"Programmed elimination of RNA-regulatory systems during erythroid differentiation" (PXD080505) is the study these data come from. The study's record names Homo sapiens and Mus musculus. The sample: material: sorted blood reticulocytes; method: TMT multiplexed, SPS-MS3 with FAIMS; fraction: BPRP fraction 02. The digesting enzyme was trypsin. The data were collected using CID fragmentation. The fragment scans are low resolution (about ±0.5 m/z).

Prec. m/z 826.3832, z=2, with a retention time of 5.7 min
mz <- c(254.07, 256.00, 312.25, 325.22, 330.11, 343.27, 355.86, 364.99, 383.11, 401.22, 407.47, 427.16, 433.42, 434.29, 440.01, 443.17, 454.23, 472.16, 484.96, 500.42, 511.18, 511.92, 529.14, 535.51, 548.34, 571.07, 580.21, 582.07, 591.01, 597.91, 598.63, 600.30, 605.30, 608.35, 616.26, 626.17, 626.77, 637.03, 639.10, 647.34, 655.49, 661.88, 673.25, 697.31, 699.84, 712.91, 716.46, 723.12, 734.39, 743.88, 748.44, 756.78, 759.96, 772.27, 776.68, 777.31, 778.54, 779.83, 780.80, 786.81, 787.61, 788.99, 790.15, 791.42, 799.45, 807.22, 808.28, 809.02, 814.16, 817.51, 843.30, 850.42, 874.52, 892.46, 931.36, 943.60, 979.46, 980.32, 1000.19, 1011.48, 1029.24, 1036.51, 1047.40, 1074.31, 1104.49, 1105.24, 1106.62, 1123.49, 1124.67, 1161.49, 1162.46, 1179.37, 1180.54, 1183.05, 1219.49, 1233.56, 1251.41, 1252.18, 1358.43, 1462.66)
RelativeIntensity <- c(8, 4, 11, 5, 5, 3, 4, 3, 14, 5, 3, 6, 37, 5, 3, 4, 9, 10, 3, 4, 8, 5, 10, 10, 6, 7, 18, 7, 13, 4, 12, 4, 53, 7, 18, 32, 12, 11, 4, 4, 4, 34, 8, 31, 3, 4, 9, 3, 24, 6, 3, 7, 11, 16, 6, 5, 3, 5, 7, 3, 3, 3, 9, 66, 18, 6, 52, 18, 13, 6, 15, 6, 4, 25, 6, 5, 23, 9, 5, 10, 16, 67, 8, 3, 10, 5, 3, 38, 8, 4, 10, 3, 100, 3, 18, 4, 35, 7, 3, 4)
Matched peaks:
y2	433.42
y3	548.34
y4	605.30
y5	734.39
y6	791.42
y7	892.46
y8	979.46
y9	1036.51
y10	1123.49
y11	1180.54
y11^2+	591.01
y12	1251.41
y12^2+	626.17
y13^2+	661.88
y14^2+	697.31
b3	330.11
b4	401.22
b5	472.16
b6	529.14
b7	616.26
b8	673.25
b12	1047.40
b13	1104.49
b14	1219.49
y5-18	716.46
y7-18	874.52
y11-18	1162.46
y12-18	1233.56
b3-18	312.25
b4-18	383.11
b5-18	454.23
b6-18	511.18
b10-18	843.30
precursor-18^2+	817.51
y2 iso1	434.29
y8 iso1	980.32
y10 iso1	1124.67
Likeliest peptide: EEAAAGSGSTGEGDGK(+229.16) (99%)
Molecular formula: C62[13C]4H107N18[15N]O30 | Monoisotopic mass: 1650.7536 Da | Error: -1.0 ppm | Matched intensity: 64% | Protein: 26S proteasome non-ATPase regulatory subunit 3 (Psmd3, P14685) | Taxon: Mus musculus | Order not fixed by the main ion series: G15-K16